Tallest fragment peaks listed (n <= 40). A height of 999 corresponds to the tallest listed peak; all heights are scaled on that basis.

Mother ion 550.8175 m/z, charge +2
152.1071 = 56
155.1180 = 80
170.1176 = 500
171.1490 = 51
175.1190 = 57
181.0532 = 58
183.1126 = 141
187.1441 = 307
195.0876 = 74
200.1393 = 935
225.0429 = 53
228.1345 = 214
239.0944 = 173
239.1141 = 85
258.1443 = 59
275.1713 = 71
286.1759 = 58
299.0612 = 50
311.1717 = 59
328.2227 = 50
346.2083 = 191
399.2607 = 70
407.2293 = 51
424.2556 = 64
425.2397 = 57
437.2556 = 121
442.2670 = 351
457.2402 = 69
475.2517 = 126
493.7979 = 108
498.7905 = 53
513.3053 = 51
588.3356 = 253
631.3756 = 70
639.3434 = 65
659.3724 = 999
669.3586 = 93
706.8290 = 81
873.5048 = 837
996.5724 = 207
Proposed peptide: NLK(+86.04)ALEAQK (highly likely)
Modifications: hydroxyisobutyrylation on K3
Error: -3.0 ppm
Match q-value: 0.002
Precursor neutral mass: 1099.620 Da
Peak annotations:
275.1713 → y2
346.2083 → y3
475.2517 → y4
588.3356 → y5
659.3724 → y6
873.5048 → y7
437.2556 → y7++
493.7979 → y8++
228.1345 → b2
442.2670 → b3
513.3053 → b4
258.1443 → y2-NH3
457.2402 → y4-H2O
424.2556 → b3-H2O
425.2397 → b3-NH3
200.1393 → a2
286.1759 → internal K(+86.04)A
328.2227 → internal LK(+86.04)
399.2607 → internal LK(+86.04)A

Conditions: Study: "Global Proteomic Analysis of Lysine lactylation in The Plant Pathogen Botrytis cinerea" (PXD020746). Conditions of this sample: organism: Botrytis cinerea; strain: B05.10; material: mycelium; genotype: wild type; medium: YEPD; extract: anti-lactyllysine enriched tryptic peptides. Proteins were subjected to digestion with trypsin. The instrument in this experiment was Q Exactive HF; ions were fragmented by HCD.